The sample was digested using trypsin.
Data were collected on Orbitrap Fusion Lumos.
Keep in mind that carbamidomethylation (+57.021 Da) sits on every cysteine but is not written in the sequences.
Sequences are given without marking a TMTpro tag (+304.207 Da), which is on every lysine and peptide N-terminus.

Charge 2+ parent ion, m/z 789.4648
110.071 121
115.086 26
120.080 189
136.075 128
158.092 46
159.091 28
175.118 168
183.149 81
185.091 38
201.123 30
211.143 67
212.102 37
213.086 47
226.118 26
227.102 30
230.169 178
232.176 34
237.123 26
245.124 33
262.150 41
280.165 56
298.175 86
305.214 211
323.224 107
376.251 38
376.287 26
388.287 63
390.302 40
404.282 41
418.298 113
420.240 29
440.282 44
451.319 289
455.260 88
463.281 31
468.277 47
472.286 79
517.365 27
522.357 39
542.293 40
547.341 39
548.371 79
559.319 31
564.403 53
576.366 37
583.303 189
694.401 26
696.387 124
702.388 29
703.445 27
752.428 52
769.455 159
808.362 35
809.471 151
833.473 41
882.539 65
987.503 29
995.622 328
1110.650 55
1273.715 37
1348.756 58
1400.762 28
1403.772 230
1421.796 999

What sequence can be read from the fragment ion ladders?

A precursor at m/z 789.4648 with charge 2+ means a neutral mass of 1576.915 Da.

y series, reading in from the C-terminus, initial value water plus a proton (19.018):
y1 175.118: +156.100 = R
y2 262.150: +87.032 = S
y4 472.286: +210.136 = a gap (could be L/I + P, in either order)
y5 559.319: +87.033 = S
y7 769.455: +210.136 = a gap (could be L/I + P, in either order)
y8 882.539: +113.084 = L/I
y9 995.622: +113.083 = L/I
y10 1110.650: +115.028 = D
Delta mass, final y ion to intact peptide (MH+): 467.27 = Y with the terminal +304.21

b series, N-terminal end first, starting from the mass of a proton (1.007):
b1 468.277: +467.270 = Y with the terminal +304.21
b2 583.303: +115.026 = D
b3 696.387: +113.084 = L/I
b4 809.471: +113.084 = L/I

From these steps alone: YDLL[210.136]S[210.136]SR. I and L are not distinguished.

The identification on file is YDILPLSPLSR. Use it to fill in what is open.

210.136 = PL (calculated 210.137)
210.136 = PL (calculated 210.137)
Its calculated mass is 1576.915 Da, and the precursor gives 1576.915.

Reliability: 0.99
Peak annotations:
136.075: imm. Y
158.092: y1-NH3
175.118: y1
245.124: y2-NH3
262.150: y2
280.165: y5++
298.175: int(PLS)
305.214: intact tag
440.282: a1
455.260: y4-NH3
468.277: b1
472.286: y4
542.293: y5-NH3
559.319: y5
583.303: b2
696.387: b3
752.428: y7-NH3
769.455: y7
809.471: b4
882.539: y8
995.622: y9
1110.650: y10